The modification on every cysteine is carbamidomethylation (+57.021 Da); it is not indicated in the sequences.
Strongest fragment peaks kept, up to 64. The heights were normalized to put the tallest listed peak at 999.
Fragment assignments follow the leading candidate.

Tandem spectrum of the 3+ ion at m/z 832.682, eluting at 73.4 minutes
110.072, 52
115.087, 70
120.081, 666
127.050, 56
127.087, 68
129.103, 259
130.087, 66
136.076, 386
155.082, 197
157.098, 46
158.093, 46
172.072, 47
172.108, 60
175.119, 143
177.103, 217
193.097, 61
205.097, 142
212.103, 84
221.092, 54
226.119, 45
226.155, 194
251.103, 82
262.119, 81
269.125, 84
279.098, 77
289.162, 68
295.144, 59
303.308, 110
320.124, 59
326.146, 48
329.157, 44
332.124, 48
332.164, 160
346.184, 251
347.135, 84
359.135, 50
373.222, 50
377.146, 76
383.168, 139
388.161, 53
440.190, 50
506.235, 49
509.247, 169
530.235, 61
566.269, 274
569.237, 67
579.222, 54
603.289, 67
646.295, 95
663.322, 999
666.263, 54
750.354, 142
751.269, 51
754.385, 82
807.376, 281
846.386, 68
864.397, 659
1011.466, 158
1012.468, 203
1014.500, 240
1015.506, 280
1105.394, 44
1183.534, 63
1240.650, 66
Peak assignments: 175.119 -> y1 +R | 289.162 -> y3 +GG | 346.184 -> y4 +G | 509.247 -> y5 +Y | 566.269 -> y6 +G | 663.322 -> y7 +P | 332.164 -> y7^2 | 750.354 -> y8 +S | 807.376 -> y9 +G | 864.397 -> y10 +G | 1011.466 -> y11 +F | 506.235 -> y11^2 | 205.097 -> b2 +GF | 262.119 -> b3 +G | 377.146 -> b4 +D | 158.093 -> y1-NH3 | 329.157 -> y4-NH3 | 646.295 -> y7-NH3 | 846.386 -> y10-H2O | 359.135 -> b4-H2O | 579.222 -> b6-H2O | 751.269 -> b8-H2O | 177.103 -> a2 | 127.087 -> internal-GP-CO | 155.082 -> internal-GP | 172.072 -> internal-GN | 193.097 -> internal-GY-CO | 212.103 -> internal-GGP | 221.092 -> internal-GY | 251.103 -> internal-YN[Deamidated]-CO | 269.125 -> internal-GGGP | 279.098 -> internal-YN[Deamidated] | 320.124 -> internal-FGD | 383.168 -> internal-PGGGN | 530.235 -> internal-PGGGNF | 120.081 -> imm F | 136.076 -> imm Y
Potential peptides:
1. GFGDGYN[Deamidated]GYGGGPGGGNFGGSPGYGGGR (60%)
2. GFGDGYNGYGGGPGGGN[Deamidated]FGGSPGYGGGR (25%)
Species: Mus musculus

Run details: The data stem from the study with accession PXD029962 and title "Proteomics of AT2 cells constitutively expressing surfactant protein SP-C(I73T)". The biological material was derived from Mus musculus. Proteomic comparison of isolated lung alveolar type 2 cells from postnatal day 21 mice. Mice carry the surfactant protein C I73T knock-in mutation, with or without AT2-specific Emc3 deletion, and are compared with controls. The aim is to see how Emc3 loss changes the proteome altered by the mutation. Sample details: strain: C57BL/6J; material: isolated lung alveolar type 2 cells; genotype: Sftpc I73T knock-in (I73T/CreERT). Proteins were subjected to digestion with trypsin. Recorded with HCD fragmentation (instrument: Q Exactive HF).